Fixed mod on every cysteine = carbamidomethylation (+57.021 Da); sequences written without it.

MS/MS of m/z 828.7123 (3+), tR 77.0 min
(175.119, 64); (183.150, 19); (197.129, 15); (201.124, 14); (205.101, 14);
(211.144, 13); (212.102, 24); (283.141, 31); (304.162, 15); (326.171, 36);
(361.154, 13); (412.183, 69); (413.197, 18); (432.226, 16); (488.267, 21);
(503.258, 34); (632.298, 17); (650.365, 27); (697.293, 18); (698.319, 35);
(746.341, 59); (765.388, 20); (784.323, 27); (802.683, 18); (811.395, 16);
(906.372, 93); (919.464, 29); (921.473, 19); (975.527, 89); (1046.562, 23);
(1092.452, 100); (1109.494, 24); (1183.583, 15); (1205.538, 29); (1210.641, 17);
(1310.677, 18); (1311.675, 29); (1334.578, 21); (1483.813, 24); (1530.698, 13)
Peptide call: AVPNAEPGMSPVEIWCNEAQER - 0.99
Mods: only the fixed ones | Elemental formula: C105H162N30O36S2 | Theoretical neutral mass: 2483.1209 Da | Precursor mass error: -2.4 ppm | Explained intensity: 49% | Bonds covered: 10 of 21 | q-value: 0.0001 | Organism: Myxococcus xanthus | Order taken from the database: A1-S10, P11-V12, A19-Q20
Peak assignments:
y1	175.119
internal-PNA	283.141
y2	304.162
internal-PVE	326.171
internal-PNAE	412.183
y4	503.258
y5	632.298
y6	746.341
y7	906.372
y8	1092.452
y9	1205.538
y10	1334.578
y12	1530.698
Probably co-isolated: TMKEPTWQAVTYAPIDYQAIR, charge 3, m/z 828.09; its peaks: y5 650.365, y6 765.388, y8 975.527, y9 1046.562, y11 1310.677

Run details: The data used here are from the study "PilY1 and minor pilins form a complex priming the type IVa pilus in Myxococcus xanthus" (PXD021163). Sample organism: Myxococcus xanthus DK 1622. Sample details: strain: DK1622 derivative. The peptides result from digestion with trypsin. These spectra were measured on Q Exactive.